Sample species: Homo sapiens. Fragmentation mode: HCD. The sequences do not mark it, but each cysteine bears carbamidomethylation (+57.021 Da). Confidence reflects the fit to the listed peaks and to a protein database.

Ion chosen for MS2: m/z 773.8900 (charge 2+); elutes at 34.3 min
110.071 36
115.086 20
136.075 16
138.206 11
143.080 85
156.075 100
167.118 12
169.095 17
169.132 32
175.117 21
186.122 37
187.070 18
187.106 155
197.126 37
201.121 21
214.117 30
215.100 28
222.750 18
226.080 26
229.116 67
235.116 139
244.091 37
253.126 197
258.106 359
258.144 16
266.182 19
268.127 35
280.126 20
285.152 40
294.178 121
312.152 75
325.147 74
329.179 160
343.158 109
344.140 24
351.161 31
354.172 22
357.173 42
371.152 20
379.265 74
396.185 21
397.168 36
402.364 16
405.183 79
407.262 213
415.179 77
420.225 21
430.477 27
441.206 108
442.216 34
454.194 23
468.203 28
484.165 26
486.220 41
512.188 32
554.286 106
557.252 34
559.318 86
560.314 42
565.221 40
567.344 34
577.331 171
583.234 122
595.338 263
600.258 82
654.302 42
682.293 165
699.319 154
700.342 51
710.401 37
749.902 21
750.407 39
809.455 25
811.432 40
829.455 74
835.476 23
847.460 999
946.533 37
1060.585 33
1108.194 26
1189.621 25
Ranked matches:
1) AADVENVPPVISTPH via the M+1 peak (90%)
Modifications: none
Elemental formula: C68H108N18O23
Monoisotopic mass: 1544.7835 Da
Bonds covered: 12 of 14
Source protein: AP-3 complex subunit mu-1 (AP3M1, Q9Y2T2)
Position in protein: 39-53
Neutral mass: 1545.765 Da (M+1 peak)
Residues whose order the peaks leave open: P9-V10
Fragment matches: {"110.071": "immonium H", "115.086": "a2", "143.080": "b2", "156.075": "y1", "169.132": "internal VP-CO", "186.122": "internal NV-CO", "187.070": "internal AD", "187.106": "internal DV-CO", "197.126": "internal VP", "201.121": "internal IS", "214.117": "internal NV", "215.100": "internal DV", "226.080": "internal EN-H2O", "229.116": "internal VE", "235.116": "y2-H2O", "244.091": "internal EN", "253.126": "y2", "258.106": "b3", "294.178": "internal VPP", "325.147": "internal VEN-H2O", "329.179": "a4", "343.158": "internal VEN", "344.140": "internal DVE", "354.172": "y3", "357.173": "b4", "407.262": "internal PPVI", "415.179": "internal ADVE", "441.206": "y4", "468.203": "b5-H2O", "486.220": "b5", "554.286": "y5", "583.234": "b6-NH3", "595.338": "internal PPVIST", "600.258": "b6", "682.293": "b7-NH3", "699.319": "b7", "750.407": "y7", "829.455": "y8-H2O", "847.460": "y8", "946.533": "y9", "1060.585": "y10", "1189.621": "y11"}